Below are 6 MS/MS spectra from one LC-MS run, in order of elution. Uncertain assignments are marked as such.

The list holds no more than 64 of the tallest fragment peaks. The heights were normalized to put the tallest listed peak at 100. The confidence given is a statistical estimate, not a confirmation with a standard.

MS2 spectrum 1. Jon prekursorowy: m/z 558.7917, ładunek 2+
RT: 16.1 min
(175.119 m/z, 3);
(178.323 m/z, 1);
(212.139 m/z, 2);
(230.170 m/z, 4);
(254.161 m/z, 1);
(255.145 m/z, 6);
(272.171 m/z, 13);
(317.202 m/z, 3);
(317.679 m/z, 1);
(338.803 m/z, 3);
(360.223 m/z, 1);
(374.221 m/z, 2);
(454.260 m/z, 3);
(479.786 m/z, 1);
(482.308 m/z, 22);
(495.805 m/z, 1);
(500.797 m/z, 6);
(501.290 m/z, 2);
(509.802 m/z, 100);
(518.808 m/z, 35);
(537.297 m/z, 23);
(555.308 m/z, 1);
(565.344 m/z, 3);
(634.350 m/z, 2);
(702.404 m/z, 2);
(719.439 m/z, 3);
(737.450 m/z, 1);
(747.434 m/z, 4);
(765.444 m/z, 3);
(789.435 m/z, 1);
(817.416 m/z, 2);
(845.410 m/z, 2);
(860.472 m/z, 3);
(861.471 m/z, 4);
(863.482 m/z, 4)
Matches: {"[TMT6plex]-SHT[Phospho]PIPR": "confident"}
Mass error: -0.3 ppm | Explained intensity: 73% | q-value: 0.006 | Observed mass: 1115.569 Da
Fragment matches:
* 175.119 = y1
* 230.170 = cleaved tag
* 254.161 = y2-H2O
* 255.145 = y2-NH3
* 272.171 = y2
* 317.202 = b1
* 317.679 = b4-H3PO4^2
* 374.221 = b5-H3PO4^2
* 454.260 = b2
* 482.308 = y4
* 509.802 = precursor-H3PO4^2
* 537.297 = b3-H3PO4
* 565.344 = y5-H3PO4
* 634.350 = b4-H3PO4
* 702.404 = y6-H3PO4
* 747.434 = b5-H3PO4
* 817.416 = a5
* 845.410 = b5

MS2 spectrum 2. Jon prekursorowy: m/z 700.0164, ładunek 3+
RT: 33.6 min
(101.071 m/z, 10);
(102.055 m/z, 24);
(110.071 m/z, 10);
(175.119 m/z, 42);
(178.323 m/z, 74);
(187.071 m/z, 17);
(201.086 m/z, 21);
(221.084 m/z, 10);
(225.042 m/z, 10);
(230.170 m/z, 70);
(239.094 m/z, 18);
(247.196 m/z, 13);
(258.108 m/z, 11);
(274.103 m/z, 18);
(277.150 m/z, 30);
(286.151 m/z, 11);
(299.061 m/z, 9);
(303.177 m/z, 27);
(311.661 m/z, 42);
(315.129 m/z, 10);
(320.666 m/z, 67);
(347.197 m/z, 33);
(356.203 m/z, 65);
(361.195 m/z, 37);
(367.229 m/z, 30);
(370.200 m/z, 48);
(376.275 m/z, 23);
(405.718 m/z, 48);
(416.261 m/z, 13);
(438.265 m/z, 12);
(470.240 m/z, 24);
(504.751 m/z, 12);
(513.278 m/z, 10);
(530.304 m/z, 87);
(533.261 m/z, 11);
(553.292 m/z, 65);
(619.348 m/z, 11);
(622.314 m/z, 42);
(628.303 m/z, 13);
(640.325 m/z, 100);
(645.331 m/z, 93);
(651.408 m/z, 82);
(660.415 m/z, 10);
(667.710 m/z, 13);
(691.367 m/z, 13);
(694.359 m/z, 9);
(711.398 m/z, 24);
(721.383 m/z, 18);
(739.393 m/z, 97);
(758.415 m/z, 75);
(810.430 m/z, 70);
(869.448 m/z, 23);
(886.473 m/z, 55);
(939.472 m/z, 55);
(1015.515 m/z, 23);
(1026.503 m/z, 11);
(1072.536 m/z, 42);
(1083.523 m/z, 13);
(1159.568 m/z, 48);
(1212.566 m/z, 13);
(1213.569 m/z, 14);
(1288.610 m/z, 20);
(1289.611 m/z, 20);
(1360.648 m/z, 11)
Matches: {"[TMT6plex]-HADSVAESGEQIDNLQR": "leaning"}
Observed mass: 2097.027 Da
Fragment matches:
* 101.071 = immonium Q
* 102.055 = immonium E
* 110.071 = immonium H
* 175.119 = y1
* 187.071 = internal AD
* 201.086 = internal AE
* 230.170 = cleaved tag
* 258.108 = internal EQ
* 274.103 = internal ADS
* 277.150 = b3^2
* 286.151 = y2-NH3
* 303.177 = y2
* 311.661 = b4-H2O^2
* 315.129 = internal GEQ
* 320.666 = b4^2
* 361.195 = b5-H2O^2
* 367.229 = b1
* 370.200 = b5^2
* 405.718 = b6^2
* 416.261 = y3
* 438.265 = b2
* 470.240 = b7^2
* 504.751 = b8-H2O^2
* 513.278 = y4-NH3
* 530.304 = y4
* 533.261 = b9-H2O^2
* 553.292 = b3
* 622.314 = b4-H2O
* 628.303 = y5-NH3
* 640.325 = b4
* 645.331 = y5
* 711.398 = a5
* 721.383 = b5-H2O
* 739.393 = b5
* 758.415 = y6
* 810.430 = b6
* 869.448 = y7-NH3
* 886.473 = y7
* 939.472 = b7
* 1015.515 = y8
* 1026.503 = b8
* 1072.536 = y9
* 1083.523 = b9
* 1159.568 = y10
* 1212.566 = b10
* 1213.569 = b10 13C
* 1288.610 = y11
* 1289.611 = y11 13C

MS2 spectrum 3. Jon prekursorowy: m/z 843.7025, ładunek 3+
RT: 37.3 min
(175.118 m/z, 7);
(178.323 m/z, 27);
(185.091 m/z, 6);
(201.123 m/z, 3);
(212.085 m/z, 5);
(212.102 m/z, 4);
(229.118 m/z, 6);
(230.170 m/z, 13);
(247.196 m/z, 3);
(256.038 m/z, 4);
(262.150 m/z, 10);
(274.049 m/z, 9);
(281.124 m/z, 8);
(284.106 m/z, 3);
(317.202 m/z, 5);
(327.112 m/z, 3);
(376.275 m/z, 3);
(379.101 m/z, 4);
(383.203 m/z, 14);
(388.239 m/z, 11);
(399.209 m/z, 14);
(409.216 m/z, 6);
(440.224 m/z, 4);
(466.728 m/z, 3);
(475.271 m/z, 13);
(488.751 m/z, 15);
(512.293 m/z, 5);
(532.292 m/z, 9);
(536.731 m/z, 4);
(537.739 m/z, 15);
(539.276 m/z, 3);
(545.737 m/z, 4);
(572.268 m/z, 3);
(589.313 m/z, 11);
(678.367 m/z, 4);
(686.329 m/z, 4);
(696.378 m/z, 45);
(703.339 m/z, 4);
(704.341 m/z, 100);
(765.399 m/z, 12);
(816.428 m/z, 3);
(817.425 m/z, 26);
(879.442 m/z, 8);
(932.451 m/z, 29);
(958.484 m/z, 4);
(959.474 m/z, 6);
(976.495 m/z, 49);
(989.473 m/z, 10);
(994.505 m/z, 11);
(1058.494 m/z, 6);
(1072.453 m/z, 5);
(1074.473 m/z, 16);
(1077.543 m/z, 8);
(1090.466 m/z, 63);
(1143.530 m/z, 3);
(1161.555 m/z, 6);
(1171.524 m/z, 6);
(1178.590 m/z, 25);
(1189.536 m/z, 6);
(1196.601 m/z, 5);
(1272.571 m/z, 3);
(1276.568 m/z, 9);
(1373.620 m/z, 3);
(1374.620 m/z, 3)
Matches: {"[TMT6plex]-QSSGS[Phospho]TTNVASTPSDS[Phospho]RGRSR as its M+2 isotope": "doubtful", "[TMT6plex]-QSSGS[Phospho]TTNVASTPS[Phospho]DSRGRSR as its M+2 isotope": "doubtful", "[TMT6plex]-QSSGS[Phospho]TTNVAST[Phospho]PSDSRGRSR as its M+2 isotope": "doubtful", "[TMT6plex]-QSSGST[Phospho]TNVASTPSDS[Phospho]RGRSR as its M+2 isotope": "doubtful"}
Same sequence; the site is what is uncertain.
Observed mass: 2528.086 Da (M+2 peak)
Fragment matches, taking the likeliest candidate:
* 175.118 = y1
* 230.170 = cleaved tag
* 262.150 = y2
* 475.271 = y4
* 532.292 = b3
* 589.313 = b4
* 1072.453 = b8
* 1171.524 = b9

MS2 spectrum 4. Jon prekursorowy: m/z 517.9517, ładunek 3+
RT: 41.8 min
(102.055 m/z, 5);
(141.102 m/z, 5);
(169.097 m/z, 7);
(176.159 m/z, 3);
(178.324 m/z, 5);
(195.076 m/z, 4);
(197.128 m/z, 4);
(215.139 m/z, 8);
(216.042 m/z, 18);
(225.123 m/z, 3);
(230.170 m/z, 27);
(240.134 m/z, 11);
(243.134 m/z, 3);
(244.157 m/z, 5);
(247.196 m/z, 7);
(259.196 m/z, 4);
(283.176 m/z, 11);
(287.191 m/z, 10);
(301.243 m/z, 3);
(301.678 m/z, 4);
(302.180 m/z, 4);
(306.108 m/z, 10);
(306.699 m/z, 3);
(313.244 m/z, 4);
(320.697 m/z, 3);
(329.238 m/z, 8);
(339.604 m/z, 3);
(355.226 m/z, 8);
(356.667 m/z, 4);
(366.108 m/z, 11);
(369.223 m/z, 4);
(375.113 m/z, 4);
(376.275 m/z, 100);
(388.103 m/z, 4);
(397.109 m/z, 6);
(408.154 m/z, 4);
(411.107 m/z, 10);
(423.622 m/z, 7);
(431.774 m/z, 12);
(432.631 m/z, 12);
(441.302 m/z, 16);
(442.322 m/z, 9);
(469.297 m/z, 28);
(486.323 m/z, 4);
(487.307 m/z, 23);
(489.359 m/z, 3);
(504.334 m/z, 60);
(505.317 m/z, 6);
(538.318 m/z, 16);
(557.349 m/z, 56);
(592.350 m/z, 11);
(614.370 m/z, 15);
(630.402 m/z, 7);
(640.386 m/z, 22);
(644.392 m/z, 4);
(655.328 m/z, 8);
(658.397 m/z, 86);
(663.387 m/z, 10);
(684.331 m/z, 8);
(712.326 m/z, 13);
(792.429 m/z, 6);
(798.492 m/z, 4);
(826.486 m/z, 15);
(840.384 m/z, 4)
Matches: {"[TMT6plex]-VLDTPAAC[Methylthio]QK[TMT6plex] as its M+2 isotope": "confident"}
Explained intensity: 56% | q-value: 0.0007 | Observed mass: 1550.833 Da (M+2 peak)
Fragment matches:
* 141.102 = internal PA-CO
* 169.097 = internal PA
* 230.170 = cleaved tag
* 240.134 = internal PAA
* 244.157 = y2-NH3^2
* 301.243 = a1
* 329.238 = b1
* 376.275 = y1
* 442.322 = b2
* 486.323 = y2-H2O
* 487.307 = y2-NH3
* 504.334 = y2
* 557.349 = b3
* 630.402 = a4
* 640.386 = b4-H2O
* 658.397 = b4
* 798.492 = a6
* 826.486 = b6

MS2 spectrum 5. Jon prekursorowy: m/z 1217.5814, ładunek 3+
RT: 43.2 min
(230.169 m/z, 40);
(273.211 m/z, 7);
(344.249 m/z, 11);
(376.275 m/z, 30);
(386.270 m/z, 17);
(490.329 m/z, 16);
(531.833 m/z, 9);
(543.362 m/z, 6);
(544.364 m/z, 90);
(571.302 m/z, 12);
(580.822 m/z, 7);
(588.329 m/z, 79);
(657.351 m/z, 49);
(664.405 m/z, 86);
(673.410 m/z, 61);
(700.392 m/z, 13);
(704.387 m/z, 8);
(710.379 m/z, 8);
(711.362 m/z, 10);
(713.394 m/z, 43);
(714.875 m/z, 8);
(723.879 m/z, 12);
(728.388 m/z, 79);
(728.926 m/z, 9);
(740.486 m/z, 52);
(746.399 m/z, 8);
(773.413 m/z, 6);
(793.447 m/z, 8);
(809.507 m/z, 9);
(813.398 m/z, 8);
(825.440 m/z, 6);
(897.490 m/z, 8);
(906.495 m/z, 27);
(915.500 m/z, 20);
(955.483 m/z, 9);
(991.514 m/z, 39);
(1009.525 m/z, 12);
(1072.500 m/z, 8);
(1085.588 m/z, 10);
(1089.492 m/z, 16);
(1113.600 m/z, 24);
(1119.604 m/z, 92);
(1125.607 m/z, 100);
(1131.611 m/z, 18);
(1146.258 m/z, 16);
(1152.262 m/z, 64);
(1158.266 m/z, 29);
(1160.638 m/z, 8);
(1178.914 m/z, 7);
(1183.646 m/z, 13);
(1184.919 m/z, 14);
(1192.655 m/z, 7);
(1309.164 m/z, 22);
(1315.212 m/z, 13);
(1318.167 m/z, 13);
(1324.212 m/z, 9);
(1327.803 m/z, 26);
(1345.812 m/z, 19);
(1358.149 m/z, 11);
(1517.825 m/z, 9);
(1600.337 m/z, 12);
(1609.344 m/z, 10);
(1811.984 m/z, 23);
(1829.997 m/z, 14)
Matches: {"[TMT6plex]-RSDS[Phospho]APPS[Phospho]PVSATVPEEEPPAPRS[Phospho]PVPAK[TMT6plex]": "leaning", "[TMT6plex]-RSDSAPPS[Phospho]PVS[Phospho]ATVPEEEPPAPRS[Phospho]PVPAK[TMT6plex]": "doubtful", "[TMT6plex]-RSDSAPPS[Phospho]PVSAT[Phospho]VPEEEPPAPRS[Phospho]PVPAK[TMT6plex]": "doubtful"}
Same sequence; the site is what is uncertain.
Observed mass: 3649.722 Da
Fragment matches, taking the likeliest candidate:
* 230.169 = cleaved tag
* 376.275 = y1
* 386.270 = b1
* 531.833 = y8-H3PO4^2
* 544.364 = y3
* 571.302 = b3-NH3
* 580.822 = y8^2
* 588.329 = b3
* 657.351 = b4-H3PO4
* 664.405 = y11-H3PO4^2
* 704.387 = y11-H2O^2
* 713.394 = y11^2
* 728.388 = b5-H3PO4
* 728.926 = y12-H3PO4^2
* 740.486 = y5
* 793.447 = y13-H3PO4^2
* 809.507 = y6-H3PO4
* 825.440 = b6-H3PO4
* 906.495 = y15-H3PO4^2
* 955.483 = y15^2
* 1085.588 = y19-H3PO4^2
* 1089.492 = b8-H3PO4
* 1160.638 = y8
* 1183.646 = y21-H3PO4^2
* 1184.919 = precursor-H3PO4^3
* 1327.803 = y11-H3PO4
* 1811.984 = y15-H3PO4

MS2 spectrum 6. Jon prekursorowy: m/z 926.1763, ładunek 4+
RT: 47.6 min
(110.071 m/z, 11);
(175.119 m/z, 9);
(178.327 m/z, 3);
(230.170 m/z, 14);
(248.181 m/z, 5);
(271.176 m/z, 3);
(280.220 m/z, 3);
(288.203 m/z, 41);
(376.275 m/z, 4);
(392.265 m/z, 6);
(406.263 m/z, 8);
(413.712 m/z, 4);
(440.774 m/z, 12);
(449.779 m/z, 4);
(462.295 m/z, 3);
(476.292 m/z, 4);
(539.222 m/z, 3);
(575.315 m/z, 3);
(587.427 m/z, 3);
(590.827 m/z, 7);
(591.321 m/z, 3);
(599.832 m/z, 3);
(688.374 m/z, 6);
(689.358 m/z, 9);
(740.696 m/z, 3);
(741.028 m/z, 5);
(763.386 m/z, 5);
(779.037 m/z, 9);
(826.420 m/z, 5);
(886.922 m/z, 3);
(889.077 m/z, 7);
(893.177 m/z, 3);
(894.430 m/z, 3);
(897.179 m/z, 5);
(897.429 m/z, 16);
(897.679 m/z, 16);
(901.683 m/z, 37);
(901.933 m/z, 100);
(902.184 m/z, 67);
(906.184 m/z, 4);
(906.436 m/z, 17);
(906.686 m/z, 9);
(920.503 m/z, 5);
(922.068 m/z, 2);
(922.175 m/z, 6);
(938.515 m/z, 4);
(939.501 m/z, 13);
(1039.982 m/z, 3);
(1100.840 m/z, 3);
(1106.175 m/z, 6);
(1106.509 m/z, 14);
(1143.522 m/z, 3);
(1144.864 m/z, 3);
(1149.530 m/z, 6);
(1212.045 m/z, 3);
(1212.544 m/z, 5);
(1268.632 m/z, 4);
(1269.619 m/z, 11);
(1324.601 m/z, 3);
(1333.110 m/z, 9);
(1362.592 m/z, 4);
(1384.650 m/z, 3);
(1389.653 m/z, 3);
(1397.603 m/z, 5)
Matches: {"[TMT6plex]-K[TMT6plex]SHSANDSEEFFREDDS[Phospho]GADLHNATN[Deamidated]LR": "fairly confident"}
Mass error: -1.0 ppm | Explained intensity: 63% | Observed mass: 3700.676 Da
Fragment matches:
* 110.071 = immonium H
* 175.119 = y1
* 230.170 = cleaved tag
* 271.176 = b3^3
* 288.203 = y2
* 406.263 = b3^2
* 413.712 = y7^2
* 440.774 = b4-H2O^2
* 449.779 = b4^2
* 476.292 = b5-H2O^2
* 575.315 = y5
* 587.427 = b1
* 590.827 = b7-H2O^2
* 591.321 = b7-NH3^2
* 599.832 = b7^2
* 689.358 = y6
* 763.386 = b10-H2O^2
* 826.420 = y7
* 901.683 = precursor-H3PO4^4
* 901.933 = precursor-H3PO4^4 13C
* 902.184 = precursor-H3PO4^4 13C2
* 939.501 = y8
* 1333.110 = b20-H3PO4^2
* 1389.653 = b21-H3PO4^2

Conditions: This one is from Mus musculus. The sample: strain: C57BL/6J; material: quadriceps muscle; extract: TiO2 phosphopeptide enrichment (acetyl-lysine flow-through); sex: female; mixed groups: young, aged, aged + Corylin, pooled reference. Digest: trypsin. Data were collected on Orbitrap Fusion Lumos.